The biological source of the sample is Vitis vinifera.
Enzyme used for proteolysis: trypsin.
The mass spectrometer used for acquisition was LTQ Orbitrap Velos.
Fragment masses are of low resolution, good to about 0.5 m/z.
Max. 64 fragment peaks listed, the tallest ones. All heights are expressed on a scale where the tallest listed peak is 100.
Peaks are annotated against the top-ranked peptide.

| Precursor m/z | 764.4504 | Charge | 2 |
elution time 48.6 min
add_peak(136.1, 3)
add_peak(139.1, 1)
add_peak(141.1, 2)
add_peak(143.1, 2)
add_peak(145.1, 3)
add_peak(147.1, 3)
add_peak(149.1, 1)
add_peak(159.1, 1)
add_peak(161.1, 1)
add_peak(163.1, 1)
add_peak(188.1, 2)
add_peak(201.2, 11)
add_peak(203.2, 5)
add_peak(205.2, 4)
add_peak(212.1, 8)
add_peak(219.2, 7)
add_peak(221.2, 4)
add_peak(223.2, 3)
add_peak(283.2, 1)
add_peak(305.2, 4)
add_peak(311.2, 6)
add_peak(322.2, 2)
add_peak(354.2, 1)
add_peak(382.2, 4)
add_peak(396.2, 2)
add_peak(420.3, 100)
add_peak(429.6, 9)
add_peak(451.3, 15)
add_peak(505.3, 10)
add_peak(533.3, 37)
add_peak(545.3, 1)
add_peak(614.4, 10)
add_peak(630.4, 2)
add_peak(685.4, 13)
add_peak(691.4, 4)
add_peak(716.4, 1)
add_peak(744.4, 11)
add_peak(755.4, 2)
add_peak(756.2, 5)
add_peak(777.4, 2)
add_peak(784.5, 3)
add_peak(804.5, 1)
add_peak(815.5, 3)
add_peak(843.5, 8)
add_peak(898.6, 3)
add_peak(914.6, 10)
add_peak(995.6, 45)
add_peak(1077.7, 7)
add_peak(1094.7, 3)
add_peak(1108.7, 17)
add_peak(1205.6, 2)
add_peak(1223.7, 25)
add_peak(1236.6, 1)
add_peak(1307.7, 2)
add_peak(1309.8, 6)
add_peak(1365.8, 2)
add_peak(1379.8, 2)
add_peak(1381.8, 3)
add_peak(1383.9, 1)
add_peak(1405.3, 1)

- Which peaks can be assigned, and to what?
  451.3	y1
614.4	y2
685.4	y3
784.5	y4
898.6	y5
995.6	y6
1108.7	y7
420.3	b1
533.3	b2
630.4	b3
744.4	b4
843.5	b5
914.6	b6
1077.7	b7
505.3	a2
815.5	a5
755.4	precursor-H2O²⁺
136.1	imm. Y

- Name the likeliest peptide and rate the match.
  [iTRAQ8plex]-DIPNVAYK[iTRAQ8plex], 99%

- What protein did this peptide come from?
  DEK-C domain-containing protein (VitviT2T_029995, A0ABY9DZV2), residues 203 to 210.

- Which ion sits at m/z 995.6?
  m/z 995.6 is due to y6, that is, the last 6 residues (PNVAYK), charge 1+.

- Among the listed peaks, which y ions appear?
  y1, y2, y3, y4, y5, y6 and y7.